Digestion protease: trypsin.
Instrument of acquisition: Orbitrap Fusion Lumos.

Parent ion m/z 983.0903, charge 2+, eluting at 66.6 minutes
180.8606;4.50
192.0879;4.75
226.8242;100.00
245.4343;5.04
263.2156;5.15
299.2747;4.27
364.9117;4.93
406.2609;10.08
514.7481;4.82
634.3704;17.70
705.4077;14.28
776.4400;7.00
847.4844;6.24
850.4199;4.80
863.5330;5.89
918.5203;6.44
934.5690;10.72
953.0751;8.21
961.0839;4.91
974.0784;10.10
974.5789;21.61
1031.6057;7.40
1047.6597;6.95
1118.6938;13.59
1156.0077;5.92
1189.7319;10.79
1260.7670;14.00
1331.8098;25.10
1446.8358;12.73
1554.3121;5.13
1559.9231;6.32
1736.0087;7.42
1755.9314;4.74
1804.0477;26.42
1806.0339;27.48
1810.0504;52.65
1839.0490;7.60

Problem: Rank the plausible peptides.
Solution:
#1 (tmtpro)-TLDAAAALAAANK(tmtpro)R (prob. 0.99)

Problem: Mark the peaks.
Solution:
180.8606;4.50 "n/a"
192.0879;4.75 "n/a"
226.8242;100.00 "n/a"
245.4343;5.04 "n/a"
263.2156;5.15 "n/a"
299.2747;4.27 "n/a"
364.9117;4.93 "n/a"
406.2609;10.08 "b1"
514.7481;4.82 "n/a"
634.3704;17.70 "b3"
705.4077;14.28 "b4"
776.4400;7.00 "b5"
847.4844;6.24 "b6"
850.4199;4.80 "n/a"
863.5330;5.89 "y5"
918.5203;6.44 "b7"
934.5690;10.72 "y6"
953.0751;8.21 "n/a"
961.0839;4.91 "n/a"
974.0784;10.10 "precursor-H2O 2+"
974.5789;21.61 "precursor-NH3 2+"
1031.6057;7.40 "b8"
1047.6597;6.95 "y7"
1118.6938;13.59 "y8"
1156.0077;5.92 "n/a"
1189.7319;10.79 "y9"
1260.7670;14.00 "y10"
1331.8098;25.10 "y11"
1446.8358;12.73 "y12"
1554.3121;5.13 "n/a"
1559.9231;6.32 "y13"
1736.0087;7.42 "n/a"
1755.9314;4.74 "n/a"
1804.0477;26.42 "n/a"
1806.0339;27.48 "n/a"
1810.0504;52.65 "n/a"
1839.0490;7.60 "n/a"